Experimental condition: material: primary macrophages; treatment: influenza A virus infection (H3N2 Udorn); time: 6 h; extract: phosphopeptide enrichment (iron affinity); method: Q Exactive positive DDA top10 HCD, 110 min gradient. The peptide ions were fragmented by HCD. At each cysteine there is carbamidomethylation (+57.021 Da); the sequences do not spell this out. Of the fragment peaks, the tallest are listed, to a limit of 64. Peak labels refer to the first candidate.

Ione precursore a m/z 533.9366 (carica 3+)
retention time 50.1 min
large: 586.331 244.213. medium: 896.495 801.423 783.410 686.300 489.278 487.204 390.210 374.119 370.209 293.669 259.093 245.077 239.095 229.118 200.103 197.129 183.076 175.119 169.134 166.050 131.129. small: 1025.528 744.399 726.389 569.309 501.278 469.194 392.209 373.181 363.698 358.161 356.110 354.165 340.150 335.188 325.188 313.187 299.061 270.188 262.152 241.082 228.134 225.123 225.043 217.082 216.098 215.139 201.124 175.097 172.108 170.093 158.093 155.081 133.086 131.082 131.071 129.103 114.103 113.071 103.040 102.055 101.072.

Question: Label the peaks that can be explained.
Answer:
175.119 → y(1)
262.152 → y(2)
390.210 → y(3)
489.278 → y(4)
586.331 → y(5)
293.669 → y(5)²⁺
744.399 → y(7)
801.423 → y(8)
200.103 → b(2)
313.187 → b(3)
686.300 → b(6)
158.093 → y(1)-NH3
373.181 → y(3)-NH3
569.309 → y(5)-NH3
335.188 → y(6)-H2O²⁺
726.389 → y(7)-H2O
363.698 → y(7)-H2O²⁺
783.410 → y(8)-H2O
392.209 → y(8)-H2O²⁺
896.495 → y(9)-H2O
183.076 → b(2)-NH3
172.108 → a(2)
169.134 → int. PV-CO
197.129 → int. PV
201.124 → int. LD-CO
216.098 → int. QS
217.082 → int. DE-CO
228.134 → int. VQ
229.118 → int. LD
241.082 → int. EE-H2O
245.077 → int. DE
259.093 → int. EE
325.188 → int. PVQ
340.150 → int. LDE-H2O
356.110 → int. DEE-H2O
358.161 → int. LDE
374.119 → int. DEE
487.204 → int. LDEE
101.072 → imm. Q
102.055 → imm. E

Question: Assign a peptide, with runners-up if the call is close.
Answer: AQLDEELGGTPVQSR
Match confidence: confident

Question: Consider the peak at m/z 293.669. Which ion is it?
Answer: Identity of m/z 293.669: y(5)²⁺ - the last 5 residues (PVQSR), charge 2+.